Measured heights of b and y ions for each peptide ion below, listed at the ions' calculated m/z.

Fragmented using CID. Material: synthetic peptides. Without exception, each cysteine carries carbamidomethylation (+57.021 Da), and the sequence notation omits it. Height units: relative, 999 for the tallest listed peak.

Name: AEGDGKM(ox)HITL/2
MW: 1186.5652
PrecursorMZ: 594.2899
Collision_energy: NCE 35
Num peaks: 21
201.087 140 b(2)
233.150 270 y(2)
258.108 30 b(3)
346.234 30 y(3)
373.135 140 b(4)
421.677 240 b(8)(2+)
430.157 20 b(5)
465.739 70 y(8)(2+)
478.219 999 b(9)(2+)
483.293 60 y(4)
494.250 639 y(9)(2+)
528.743 999 b(10)(2+)
558.252 100 b(6)
630.328 50 y(5)
705.287 20 b(7)
758.423 20 y(6)
815.444 190 y(7)
842.346 290 b(8)
930.471 40 y(8)
955.430 430 b(9)
987.493 160 y(9)

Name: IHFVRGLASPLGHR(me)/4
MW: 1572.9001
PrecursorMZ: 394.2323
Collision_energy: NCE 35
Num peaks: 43
163.600 30 y(2)(2+)
166.105 90 y(4)(3+)
189.135 80 y(1)
192.111 50 y(3)(2+)
199.613 40 b(3)(2+)
218.468 10 b(5)(3+)
227.466 20 y(6)(3+)
248.653 30 y(4)(2+)
249.147 20 b(4)(2+)
251.150 370 b(2)
275.169 10 b(7)(3+)
288.840 20 y(8)(3+)
297.180 260 y(5)(2+)
298.848 40 b(8)(3+)
307.847 40 y(9)(3+)
326.194 110 y(2)
327.198 60 b(5)(2+)
327.859 40 b(9)(3+)
340.696 40 y(6)(2+)
355.708 30 b(6)(2+)
360.210 60 b(10)(3+)
376.214 759 y(7)(2+)
383.215 999 y(3)
398.219 10 b(3)
412.250 60 b(7)(2+)
416.912 30 b(12)(3+)
432.756 20 y(8)(2+)
441.926 999 y(12)(3+)
447.769 120 b(8)(2+)
461.267 60 y(9)(2+)
462.598 60 b(13)(3+)
487.613 709 y(13)(3+)
491.285 919 b(9)(2+)
496.299 130 y(4)
497.287 60 b(4)
539.317 30 y(10)(2+)
539.811 160 b(10)(2+)
588.852 20 y(11)(2+)
593.352 50 y(5)
596.353 40 b(11)(2+)
624.864 40 b(12)(2+)
680.384 10 y(6)
730.915 100 y(13)(2+)

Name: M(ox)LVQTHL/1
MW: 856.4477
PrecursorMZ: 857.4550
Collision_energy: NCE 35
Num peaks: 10
261.127 80 b(2)
269.161 160 y(2)
360.195 160 b(3)
370.208 310 y(3)
488.254 110 b(4)
498.267 260 y(4)
589.301 340 b(5)
597.336 280 y(5)
710.420 50 y(6)
726.360 999 b(6)

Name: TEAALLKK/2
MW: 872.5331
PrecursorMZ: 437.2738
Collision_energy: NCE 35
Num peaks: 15
147.113 50 y(1)
231.098 380 b(2)
275.208 40 y(2)
302.135 100 b(3)
322.229 60 y(6)(2+)
373.172 50 b(4)
386.750 50 y(7)(2+)
388.292 100 y(3)
486.256 50 b(5)
501.376 120 y(4)
572.413 190 y(5)
599.340 50 b(6)
643.450 999 y(6)
727.435 20 b(7)
772.493 30 y(7)

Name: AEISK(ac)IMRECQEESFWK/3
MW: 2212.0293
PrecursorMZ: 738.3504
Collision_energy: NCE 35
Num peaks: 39
284.150 20 y(4)(2+)
286.158 40 b(5)(2+)
314.171 40 b(3)
333.192 80 y(2)
342.700 10 b(6)(2+)
401.203 30 b(4)
413.193 20 y(6)(2+)
477.222 30 y(7)(2+)
480.261 60 y(3)
486.271 100 b(8)(2+)
550.792 110 b(9)(2+)
557.237 60 y(8)(2+)
567.293 150 y(4)
571.309 100 b(5)
621.758 60 y(9)(2+)
630.807 120 b(10)(2+)
684.393 210 b(6)
694.837 150 b(11)(2+)
696.335 240 y(5)
699.809 320 y(10)(2+)
759.358 130 b(12)(2+)
765.329 370 y(11)(2+)
815.433 110 b(7)
821.871 440 y(12)(2+)
823.879 160 b(13)(2+)
825.378 210 y(6)
867.395 70 b(14)(2+)
906.924 240 y(13)(2+)
940.930 60 b(15)(2+)
950.440 999 y(14)(2+)
953.436 120 y(7)
971.534 80 b(8)
1006.982 899 y(15)(2+)
1033.969 370 b(16)(2+)
1071.503 60 y(16)(2+)
1100.577 40 b(9)
1113.467 50 y(8)
1242.510 70 y(9)
1260.608 30 b(10)

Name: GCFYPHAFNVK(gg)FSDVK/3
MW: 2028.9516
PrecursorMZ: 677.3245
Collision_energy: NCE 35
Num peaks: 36
218.059 100 b(2)
246.181 170 y(2)
298.158 10 y(5)(2+)
361.208 30 y(3)
365.128 130 b(3)
381.655 10 b(6)(2+)
419.227 30 y(6)(2+)
448.240 40 y(4)
468.761 60 y(7)(2+)
490.708 20 b(8)(2+)
525.783 50 y(8)(2+)
528.191 70 b(4)
547.729 40 b(9)(2+)
595.309 200 y(5)
597.263 100 b(10)(2+)
599.317 60 y(9)(2+)
625.244 40 b(5)
634.835 50 y(10)(2+)
703.365 160 y(11)(2+)
718.332 170 b(11)(2+)
751.891 999 y(12)(2+)
762.303 30 b(6)
791.867 70 b(12)(2+)
833.340 310 b(7)
835.383 60 b(13)(2+)
837.446 140 y(6)
892.896 370 b(14)(2+)
906.957 929 y(14)(2+)
936.515 40 y(7)
942.430 150 b(15)(2+)
980.408 40 b(8)
986.972 10 y(15)(2+)
1050.558 30 y(8)
1094.451 40 b(9)
1193.520 70 b(10)
1197.626 10 y(9)

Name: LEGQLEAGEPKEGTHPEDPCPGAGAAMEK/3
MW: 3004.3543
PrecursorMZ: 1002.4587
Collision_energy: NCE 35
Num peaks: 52
407.196 20 y(3)
428.214 30 b(4)
478.233 40 y(4)
496.220 30 y(10)(2+)
541.298 30 b(5)
549.270 20 y(5)
606.292 70 y(6)
666.782 10 y(13)(2+)
669.830 30 b(13)(2+)
670.341 70 b(6)
677.329 20 y(7)
715.308 190 y(14)(2+)
741.378 70 b(7)
783.837 70 y(15)(2+)
788.884 160 b(15)(2+)
798.399 40 b(8)
831.403 150 y(9)
834.361 30 y(16)(2+)
837.410 50 b(16)(2+)
862.872 80 y(17)(2+)
901.931 50 b(17)(2+)
927.442 450 b(9)
959.445 999 b(18)(2+)
991.434 150 y(10)
1007.971 20 b(19)(2+)
1024.495 20 b(10)
1039.967 410 y(20)(2+)
1087.987 120 b(20)(2+)
1088.486 969 y(11)
1104.488 60 y(21)(2+)
1132.999 420 y(22)(2+)
1152.589 40 b(11)
1168.518 220 y(23)(2+)
1200.542 50 b(23)(2+)
1203.513 80 y(12)
1229.053 60 b(24)(2+)
1233.039 360 y(24)(2+)
1264.572 40 b(25)(2+)
1281.632 60 b(12)
1289.581 210 y(25)(2+)
1300.090 70 b(26)(2+)
1332.556 30 y(13)
1338.654 60 b(13)
1365.610 60 b(27)(2+)
1382.121 80 y(27)(2+)
1429.609 210 y(14)
1430.132 210 b(28)(2+)
1439.701 30 b(14)
1566.667 20 y(15)
1576.760 80 b(15)
1724.737 10 y(17)
1917.882 10 b(18)

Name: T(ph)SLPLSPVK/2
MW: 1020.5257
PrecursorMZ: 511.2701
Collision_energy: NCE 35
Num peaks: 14
269.053 20 b(2)
320.705 30 y(6)(2+)
343.234 70 y(3)
377.247 70 y(7)(2+)
382.137 609 b(3)
430.266 70 y(4)
479.190 30 b(4)
543.350 10 y(5)
592.274 40 b(5)
640.403 999 y(6)
679.306 40 b(6)
753.487 30 y(7)
840.519 10 y(8)
875.427 50 b(8)